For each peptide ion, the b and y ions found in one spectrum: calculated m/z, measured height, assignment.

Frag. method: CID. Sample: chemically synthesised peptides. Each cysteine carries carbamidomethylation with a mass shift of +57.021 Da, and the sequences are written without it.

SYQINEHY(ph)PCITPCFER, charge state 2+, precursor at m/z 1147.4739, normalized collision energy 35
(451.230 2) y3
(492.245 2) b4
(606.740 2) b9++
(611.261 2) y4
(686.755 1) b10++
(708.313 37) y5
(735.331 3) b6
(780.312 2) y11++
(809.361 29) y6
(872.390 13) b7
(901.855 9) y13++
(922.445 4) y7
(958.397 11) y14++
(1022.426 2) y15++
(1060.418 2) b16++
(1082.476 2) y8
(1103.958 5) y16++
(1115.419 61) b8
(1179.529 100) y9
(1372.503 2) b10
(1422.558 22) y10
(1485.587 17) b11
(1559.617 14) y11
(1586.635 6) b12
(1802.703 3) y13

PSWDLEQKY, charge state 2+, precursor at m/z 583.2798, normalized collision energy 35
(182.081 20) y1
(185.092 20) b2
(284.142 1) y4++
(310.176 35) y2
(340.684 1) y5++
(371.171 19) b3
(398.198 2) y6++
(438.235 39) y3
(486.198 100) b4
(491.237 12) y7++
(492.743 32) b8++
(534.753 5) y8++
(567.277 34) y4
(599.282 42) b5
(680.361 65) y5
(728.325 70) b6
(795.388 53) y6
(856.384 76) b7
(981.468 98) y7
(984.479 41) b8
(1068.500 48) y8

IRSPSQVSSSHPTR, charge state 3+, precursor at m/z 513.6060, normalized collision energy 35
(175.119 5) y1
(187.113 1) y3++
(255.643 4) y4++
(270.192 7) b2
(271.158 1) b5++
(276.167 2) y2
(299.159 5) y5++
(335.188 9) b6++
(342.675 5) y6++
(357.224 2) b3
(373.219 41) y3
(384.722 15) b7++
(386.191 14) y7++
(428.238 13) b8++
(435.725 11) y8++
(454.277 4) b4
(471.754 2) b9++
(499.754 6) y9++
(541.309 5) b5
(543.270 2) y10++
(583.799 24) b11++
(591.797 3) y11++
(597.310 14) y5
(632.326 1) b12++
(635.313 7) y12++
(669.368 100) b6
(682.849 4) b13++
(684.342 23) y6
(713.363 3) y13++
(768.436 11) b7
(771.374 38) y7
(855.468 4) b8
(870.443 8) y8
(942.500 2) b9
(1029.532 4) b10

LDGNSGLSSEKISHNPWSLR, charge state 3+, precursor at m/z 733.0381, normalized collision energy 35
(229.118 6) b2
(281.161 2) y4++
(286.140 3) b3
(288.203 3) y2
(329.687 3) y5++
(375.235 6) y3
(386.709 6) y6++
(400.183 5) b4
(455.238 9) y7++
(487.215 5) b5
(498.754 7) y8++
(544.236 3) b6
(555.296 10) y9++
(561.314 6) y4
(601.307 4) b12++
(619.344 21) y10++
(644.823 6) b13++
(657.320 100) b7
(658.367 62) y5
(683.865 13) y11++
(713.352 22) b14++
(727.381 11) y12++
(744.352 5) b8
(770.897 60) y13++
(772.410 26) y6
(818.900 7) b16++
(827.439 22) y14++
(831.384 3) b9
(855.950 68) y15++
(899.466 57) y16++
(909.469 10) y7
(911.940 3) b17++
(955.456 3) b18++
(956.487 13) y17++
(960.427 9) b10
(984.998 71) y18++
(996.501 19) y8
(1011.998 10) b19++
(1042.511 36) y19++
(1088.522 3) b11
(1109.585 4) y9
(1201.606 2) b12
(1237.680 1) y10
(1288.638 3) b13

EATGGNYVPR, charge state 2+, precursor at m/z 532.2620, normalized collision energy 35
(175.119 10) y1
(201.087 3) b2
(272.172 100) y2
(302.135 3) b3
(324.677 1) y5++
(353.188 2) y6++
(359.156 3) b4
(371.240 35) y3
(381.698 2) y7++
(416.178 6) b5
(432.222 58) y8++
(467.741 9) y9++
(648.346 11) y5
(693.284 4) b7
(705.368 19) y6
(762.389 14) y7
(792.352 11) b8
(863.437 13) y8
(889.405 5) b9
(934.474 1) y9

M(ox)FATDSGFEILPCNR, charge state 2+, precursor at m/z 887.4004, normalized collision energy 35
(295.111 1) b2
(366.148 2) b3
(449.193 1) y3
(546.245 100) y4
(582.223 2) b5
(659.329 31) y5
(669.255 1) b6
(704.830 7) y12++
(726.276 1) b7
(772.413 7) y6
(873.345 3) b8
(901.456 6) y7
(1002.387 6) b9
(1048.524 3) y8
(1105.546 4) y9
(1115.471 19) b10
(1192.578 8) y10
(1228.555 61) b11
(1307.605 5) y11
(1408.653 4) y12
(1479.690 2) y13

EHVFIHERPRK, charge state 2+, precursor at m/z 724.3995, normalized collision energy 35
(267.109 2) b2
(366.177 4) b3
(400.267 3) y3
(556.368 7) y4
(591.349 1) y9++
(626.330 2) b5
(651.347 37) b10++
(659.878 100) y10++
(685.410 2) y5
(763.389 1) b6
(822.469 2) y6
(892.431 7) b7
(1048.532 3) b8

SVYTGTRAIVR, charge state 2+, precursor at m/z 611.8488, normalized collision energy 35
(175.119 13) y1
(187.108 5) b2
(274.187 6) y2
(307.708 1) y5++
(350.171 7) b3
(358.232 1) y6++
(383.198 2) b7++
(387.271 12) y3
(418.717 2) b8++
(437.267 10) y8++
(451.219 4) b4
(458.309 21) y4
(475.259 2) b9++
(518.799 29) y9++
(524.793 2) b10++
(568.333 8) y10++
(715.457 1) y6
(765.389 14) b7
(772.479 5) y7
(836.426 9) b8
(873.526 5) y8
(949.510 29) b9
(1036.590 5) y9
(1048.579 100) b10